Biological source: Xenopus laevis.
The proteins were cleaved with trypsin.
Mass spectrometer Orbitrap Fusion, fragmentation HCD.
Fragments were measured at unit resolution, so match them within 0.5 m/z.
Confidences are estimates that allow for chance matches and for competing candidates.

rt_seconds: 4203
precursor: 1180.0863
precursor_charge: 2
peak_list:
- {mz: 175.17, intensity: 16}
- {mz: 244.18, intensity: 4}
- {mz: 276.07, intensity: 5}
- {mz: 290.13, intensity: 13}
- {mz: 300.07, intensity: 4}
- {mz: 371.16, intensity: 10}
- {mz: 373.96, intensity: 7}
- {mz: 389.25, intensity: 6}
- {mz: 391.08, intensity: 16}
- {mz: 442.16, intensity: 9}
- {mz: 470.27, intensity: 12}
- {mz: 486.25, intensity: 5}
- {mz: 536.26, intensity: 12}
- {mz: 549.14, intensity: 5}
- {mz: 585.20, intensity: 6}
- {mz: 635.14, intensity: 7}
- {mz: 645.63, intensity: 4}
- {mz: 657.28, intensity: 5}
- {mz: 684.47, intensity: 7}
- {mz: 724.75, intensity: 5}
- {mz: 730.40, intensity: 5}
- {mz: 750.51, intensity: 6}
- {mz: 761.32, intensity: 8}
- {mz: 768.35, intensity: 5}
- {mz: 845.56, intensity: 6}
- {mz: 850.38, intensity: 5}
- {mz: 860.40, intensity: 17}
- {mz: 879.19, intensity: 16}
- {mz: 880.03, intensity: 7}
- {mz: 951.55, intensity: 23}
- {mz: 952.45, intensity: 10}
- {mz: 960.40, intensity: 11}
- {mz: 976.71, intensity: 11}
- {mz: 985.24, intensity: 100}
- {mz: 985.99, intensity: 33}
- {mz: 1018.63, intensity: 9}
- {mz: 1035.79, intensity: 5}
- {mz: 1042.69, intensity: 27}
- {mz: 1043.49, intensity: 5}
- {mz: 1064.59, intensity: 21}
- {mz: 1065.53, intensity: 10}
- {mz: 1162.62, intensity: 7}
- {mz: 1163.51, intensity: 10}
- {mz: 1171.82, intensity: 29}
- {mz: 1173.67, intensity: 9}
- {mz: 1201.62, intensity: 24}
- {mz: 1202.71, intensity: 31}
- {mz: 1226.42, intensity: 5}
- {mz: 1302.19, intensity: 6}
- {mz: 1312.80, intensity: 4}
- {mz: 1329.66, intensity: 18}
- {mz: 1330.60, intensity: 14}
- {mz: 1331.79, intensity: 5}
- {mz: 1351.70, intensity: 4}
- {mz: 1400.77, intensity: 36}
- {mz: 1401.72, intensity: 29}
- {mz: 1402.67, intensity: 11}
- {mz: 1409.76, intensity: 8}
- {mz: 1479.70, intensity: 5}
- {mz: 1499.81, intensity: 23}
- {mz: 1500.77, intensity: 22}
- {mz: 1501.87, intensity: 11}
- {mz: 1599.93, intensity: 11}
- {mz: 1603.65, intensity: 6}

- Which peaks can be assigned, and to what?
  175.17 -> y1; 290.13 -> y2; 389.25 -> y3; 536.26 -> y4; 850.38 -> y7; 951.55 -> y8; 1064.59 -> y9; 1201.62 -> y10; 1329.66 -> y11; 1400.77 -> y12; 1499.81 -> y13; 750.51 -> y13^2; 879.19 -> y16^2; 985.24 -> y18^2; 1042.69 -> y19^2; 276.07 -> b2; 391.08 -> b3; 761.32 -> b7; 860.40 -> b8; 985.99 -> b18^2; 371.16 -> y3-18; 1312.80 -> y11-17; 470.27 -> b4-18; 585.20 -> b5-18; 952.45 -> y8 13C; 1065.53 -> y9 13C; 1330.60 -> y11 13C; 1401.72 -> y12 13C; 1500.77 -> y13 13C

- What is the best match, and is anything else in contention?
  FQDPDSAVVAQHLTNTVFVDR - 99%

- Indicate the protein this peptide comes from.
  RRM domain-containing protein (XELAEV_18022953mg, A0A974HP86), residues 56 to 76 (shared; other genes: 1).

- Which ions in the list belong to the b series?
  b2, b3, b7, b8 and b18.

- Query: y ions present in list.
  y1, y2, y3, y4, y7, y8, y9, y10, y11, y12, y13, y16, y18 and y19.